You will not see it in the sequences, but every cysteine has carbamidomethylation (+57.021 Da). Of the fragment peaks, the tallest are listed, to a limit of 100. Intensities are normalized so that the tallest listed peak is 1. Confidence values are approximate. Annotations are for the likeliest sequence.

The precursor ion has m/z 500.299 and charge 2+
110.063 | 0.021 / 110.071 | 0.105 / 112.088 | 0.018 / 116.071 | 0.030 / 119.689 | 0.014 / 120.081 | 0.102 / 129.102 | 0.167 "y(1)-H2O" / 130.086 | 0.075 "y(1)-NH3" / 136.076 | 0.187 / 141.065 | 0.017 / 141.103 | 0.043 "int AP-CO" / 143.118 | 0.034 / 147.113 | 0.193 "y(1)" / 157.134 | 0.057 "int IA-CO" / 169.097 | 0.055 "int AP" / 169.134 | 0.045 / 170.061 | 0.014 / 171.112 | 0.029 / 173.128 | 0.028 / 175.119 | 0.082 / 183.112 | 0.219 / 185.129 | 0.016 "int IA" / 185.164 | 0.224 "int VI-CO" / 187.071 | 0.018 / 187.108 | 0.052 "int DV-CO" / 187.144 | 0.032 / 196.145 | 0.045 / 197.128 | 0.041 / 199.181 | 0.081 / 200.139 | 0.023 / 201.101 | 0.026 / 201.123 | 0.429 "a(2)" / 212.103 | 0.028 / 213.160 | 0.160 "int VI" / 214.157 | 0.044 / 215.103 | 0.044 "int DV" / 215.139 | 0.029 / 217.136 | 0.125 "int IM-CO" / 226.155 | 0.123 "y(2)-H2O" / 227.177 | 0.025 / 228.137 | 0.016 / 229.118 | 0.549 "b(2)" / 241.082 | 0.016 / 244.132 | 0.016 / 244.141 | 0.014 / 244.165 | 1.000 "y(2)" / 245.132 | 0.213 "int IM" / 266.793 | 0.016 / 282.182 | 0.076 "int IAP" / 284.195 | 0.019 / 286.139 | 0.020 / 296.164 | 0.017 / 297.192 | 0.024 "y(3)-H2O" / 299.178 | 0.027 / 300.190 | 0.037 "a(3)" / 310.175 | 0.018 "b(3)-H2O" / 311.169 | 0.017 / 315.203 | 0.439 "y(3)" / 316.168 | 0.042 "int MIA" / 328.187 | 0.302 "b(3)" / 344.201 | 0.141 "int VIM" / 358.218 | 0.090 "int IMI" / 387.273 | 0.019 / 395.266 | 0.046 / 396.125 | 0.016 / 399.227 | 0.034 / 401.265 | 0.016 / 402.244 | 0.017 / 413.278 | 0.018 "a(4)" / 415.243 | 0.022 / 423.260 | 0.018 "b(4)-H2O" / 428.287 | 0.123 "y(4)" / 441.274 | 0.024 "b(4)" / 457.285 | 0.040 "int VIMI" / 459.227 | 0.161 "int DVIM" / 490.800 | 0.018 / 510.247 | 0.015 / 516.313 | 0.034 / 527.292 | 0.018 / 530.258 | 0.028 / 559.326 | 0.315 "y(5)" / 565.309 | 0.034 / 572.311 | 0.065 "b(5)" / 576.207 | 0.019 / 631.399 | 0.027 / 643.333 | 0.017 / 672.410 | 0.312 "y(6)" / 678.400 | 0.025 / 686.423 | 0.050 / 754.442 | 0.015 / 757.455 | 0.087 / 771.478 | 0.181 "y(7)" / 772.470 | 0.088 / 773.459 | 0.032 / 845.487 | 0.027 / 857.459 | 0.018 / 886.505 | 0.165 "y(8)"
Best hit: LDVIMIAPK, probability 0.99
Molecular formula: C46H82N10O12S | Theoretical neutral mass: 998.5834 Da | Share of listed intensity explained: 73% | Protein's organism: Cupriavidus metallidurans | Measured neutral mass: 998.583 Da | Specificity: one end was not made by the enzyme

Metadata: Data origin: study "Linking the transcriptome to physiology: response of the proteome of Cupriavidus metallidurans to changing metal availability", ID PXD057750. Organism: Cupriavidus metallidurans CH34. Proteins were cut into peptides with trypsin. Setup: Orbitrap Exploris 480, HCD.